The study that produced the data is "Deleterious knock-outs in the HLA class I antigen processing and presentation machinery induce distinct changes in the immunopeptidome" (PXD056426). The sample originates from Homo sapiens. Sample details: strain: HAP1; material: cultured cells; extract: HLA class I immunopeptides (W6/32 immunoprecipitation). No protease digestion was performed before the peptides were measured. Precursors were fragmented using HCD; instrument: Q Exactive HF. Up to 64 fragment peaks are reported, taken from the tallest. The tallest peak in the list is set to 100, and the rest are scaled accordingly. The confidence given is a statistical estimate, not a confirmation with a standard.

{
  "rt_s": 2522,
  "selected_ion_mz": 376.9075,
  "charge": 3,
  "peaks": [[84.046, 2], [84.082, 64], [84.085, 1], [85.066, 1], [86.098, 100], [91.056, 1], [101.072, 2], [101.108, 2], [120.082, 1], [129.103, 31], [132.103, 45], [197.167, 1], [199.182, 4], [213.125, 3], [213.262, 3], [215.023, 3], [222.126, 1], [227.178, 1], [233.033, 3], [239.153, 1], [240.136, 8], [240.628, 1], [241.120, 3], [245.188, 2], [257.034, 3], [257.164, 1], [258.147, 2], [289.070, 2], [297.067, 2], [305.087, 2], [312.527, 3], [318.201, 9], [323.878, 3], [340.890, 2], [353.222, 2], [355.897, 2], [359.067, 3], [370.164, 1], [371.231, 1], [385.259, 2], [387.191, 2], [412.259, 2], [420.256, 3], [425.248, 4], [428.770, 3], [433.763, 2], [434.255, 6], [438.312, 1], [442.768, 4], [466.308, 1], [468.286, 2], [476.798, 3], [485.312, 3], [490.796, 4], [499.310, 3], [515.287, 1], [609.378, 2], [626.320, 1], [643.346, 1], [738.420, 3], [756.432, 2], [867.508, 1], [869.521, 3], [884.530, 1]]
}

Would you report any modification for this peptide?
No, none.

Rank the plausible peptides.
{"KEEKQKLIL": "firm"}

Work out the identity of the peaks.
84.046 [imm. E-H2O]; 84.082 [imm. K-NH3]; 86.098 [imm. L/I]; 101.072 [imm. Q]; 101.108 [a1]; 132.103 [y1]; 227.178 [y2-H2O]; 240.136 [b2-H2O]; 241.120 [b2-NH3]; 245.188 [y2]; 257.164 [int(KQ)]; 258.147 [b2]; 370.164 [b3-NH3]; 371.231 [precursor-NH3 3+]; 385.259 [int(KQK)]; 387.191 [b3]; 433.763 [b7-H2O 2+]; 434.255 [b7-NH3 2+]; 442.768 [b7 2+]; 490.796 [b8-NH3 2+]; 499.310 [b8 2+]; 515.287 [b4]; 626.320 [b5-NH3]; 643.346 [b5]; 867.508 [b7-NH3]; 884.530 [b7]